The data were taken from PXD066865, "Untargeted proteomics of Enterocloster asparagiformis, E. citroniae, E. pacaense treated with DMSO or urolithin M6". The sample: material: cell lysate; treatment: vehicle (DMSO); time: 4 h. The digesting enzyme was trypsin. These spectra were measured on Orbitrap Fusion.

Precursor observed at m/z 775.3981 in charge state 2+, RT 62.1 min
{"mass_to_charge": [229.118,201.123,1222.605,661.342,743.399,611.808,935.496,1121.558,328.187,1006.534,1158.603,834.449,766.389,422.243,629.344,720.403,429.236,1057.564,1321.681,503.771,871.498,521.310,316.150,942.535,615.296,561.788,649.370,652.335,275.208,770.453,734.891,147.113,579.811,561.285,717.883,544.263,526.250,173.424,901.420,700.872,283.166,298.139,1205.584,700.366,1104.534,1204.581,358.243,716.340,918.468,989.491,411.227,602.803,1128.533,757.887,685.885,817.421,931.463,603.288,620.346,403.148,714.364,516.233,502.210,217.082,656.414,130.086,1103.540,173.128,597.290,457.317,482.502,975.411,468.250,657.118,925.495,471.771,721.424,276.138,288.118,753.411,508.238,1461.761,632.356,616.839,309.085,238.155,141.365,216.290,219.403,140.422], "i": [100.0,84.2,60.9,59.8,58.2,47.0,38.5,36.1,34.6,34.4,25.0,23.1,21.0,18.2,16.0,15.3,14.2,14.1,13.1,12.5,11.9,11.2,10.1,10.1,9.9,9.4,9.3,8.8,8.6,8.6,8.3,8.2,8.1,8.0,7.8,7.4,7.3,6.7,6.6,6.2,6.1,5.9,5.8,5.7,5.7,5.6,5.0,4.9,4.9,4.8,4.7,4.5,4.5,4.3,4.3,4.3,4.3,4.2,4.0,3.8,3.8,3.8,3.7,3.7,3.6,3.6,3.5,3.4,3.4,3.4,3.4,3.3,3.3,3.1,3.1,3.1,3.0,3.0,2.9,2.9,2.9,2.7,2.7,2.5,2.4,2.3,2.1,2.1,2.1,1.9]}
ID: DIVTDATNAQVM(+15.99)KK - confident, 99%
Calculated monoisotopic mass: 1548.7818 Da
Source protein: Large ribosomal subunit protein bL35 (rpmI, C0D2Q2)
Location: 47-60
Species: [Clostridium] asparagiforme
Assigned peaks: {"b2": 229.118, "a2": 201.123, "y11": 1222.605, "y12²⁺": 661.342, "prec-CH4SO²⁺": 743.399, "y11²⁺": 611.808, "y8": 935.496, "y10": 1121.558, "b3": 328.187, "y9": 1006.534, "y11-CH4SO": 1158.603, "y7": 834.449, "prec-H2O²⁺": 766.389, "y3": 422.243, "y12-CH4SO²⁺": 629.344, "y6": 720.403, "b4": 429.236, "y10-CH4SO": 1057.564, "y12": 1321.681, "y9²⁺": 503.771, "y8-CH4SO": 871.498, "y4": 521.310, "int. VTD": 316.150, "y9-CH4SO": 942.535, "b6": 615.296, "y10²⁺ 13C": 561.788, "y5": 649.370, "y12-H2O²⁺": 652.335, "y2": 275.208, "y7-CH4SO": 770.453, "y1": 147.113, "y11-CH4SO²⁺": 579.811, "y10²⁺": 561.285, "y13²⁺": 717.883, "b5": 544.263, "b5-H2O": 526.250, "b9": 901.420, "int. VTD-H2O": 298.139, "y11-NH3": 1205.584, "y10-NH3": 1104.534, "y3-CH4SO": 358.243, "b7": 716.340, "y8-NH3": 918.468, "b4-H2O": 411.227, "y11-H2O²⁺": 602.803, "y13-CH4SO²⁺": 685.885, "y7-NH3": 817.421, "y11-NH3²⁺": 603.288, "int. TD": 217.082, "y1-NH3": 130.086, "y10-H2O": 1103.540, "b6-H2O": 597.290, "y8²⁺": 468.250, "y9-CH4SO²⁺": 471.771, "int. M(+15.99)K": 276.138, "int. TDA": 288.118}